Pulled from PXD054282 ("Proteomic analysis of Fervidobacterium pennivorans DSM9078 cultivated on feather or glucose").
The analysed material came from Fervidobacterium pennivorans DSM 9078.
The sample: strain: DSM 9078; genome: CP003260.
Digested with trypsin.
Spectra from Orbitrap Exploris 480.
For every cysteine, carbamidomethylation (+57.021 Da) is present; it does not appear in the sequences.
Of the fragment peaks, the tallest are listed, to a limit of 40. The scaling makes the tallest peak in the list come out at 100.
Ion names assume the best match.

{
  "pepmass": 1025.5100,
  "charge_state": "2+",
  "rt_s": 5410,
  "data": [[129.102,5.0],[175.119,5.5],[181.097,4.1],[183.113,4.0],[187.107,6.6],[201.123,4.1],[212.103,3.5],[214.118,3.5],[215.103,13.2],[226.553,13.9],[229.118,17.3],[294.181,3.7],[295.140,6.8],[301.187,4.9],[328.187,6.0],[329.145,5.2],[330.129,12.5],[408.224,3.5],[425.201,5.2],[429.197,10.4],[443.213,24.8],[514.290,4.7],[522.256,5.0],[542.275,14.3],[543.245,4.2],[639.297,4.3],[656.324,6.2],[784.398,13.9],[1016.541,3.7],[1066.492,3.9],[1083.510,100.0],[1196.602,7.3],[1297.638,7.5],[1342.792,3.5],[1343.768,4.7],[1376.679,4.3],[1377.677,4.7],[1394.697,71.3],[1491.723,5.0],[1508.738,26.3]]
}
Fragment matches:
  175.119 y1 +R
  784.398 y6
  1083.510 y9 +PSD
  1196.602 y10 +I
  1297.638 y11 +T
  1394.697 y12 +P
  229.118 b2 +ID
  328.187 b3 +V
  443.213 b4 +D
  542.275 b5 +V
  656.324 b6 +N
  1508.738 b14
  1066.492 y9-NH3
  1376.679 y12-H2O
  1377.677 y12-NH3
  425.201 b4-H2O
  639.297 b6-NH3
  1491.723 b14-NH3
  201.123 a2
  514.290 a5
  187.107 internal DV-CO
  212.103 internal NP
  214.118 internal VN
  215.103 internal DV
  329.145 internal DVN
  330.129 internal DVD
  429.197 internal DVDV
Rank 1: IDVDVNPTIPSDLEFGYR
ID confidence: 99%
Mods: none | Molecular formula: C92H140N22O31 | Theoretical neutral mass: 2049.0055 Da | Mass error: -0.0 ppm | Intensity explained: 85% | Bonds covered: 11 of 17 | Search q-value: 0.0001 | Protein match: 23S rRNA (Uracil-5-)-methyltransferase RumA (Ferpe_0753, H9UBH8) | Protein positions: 119-136 | Organism: Fervidobacterium pennivorans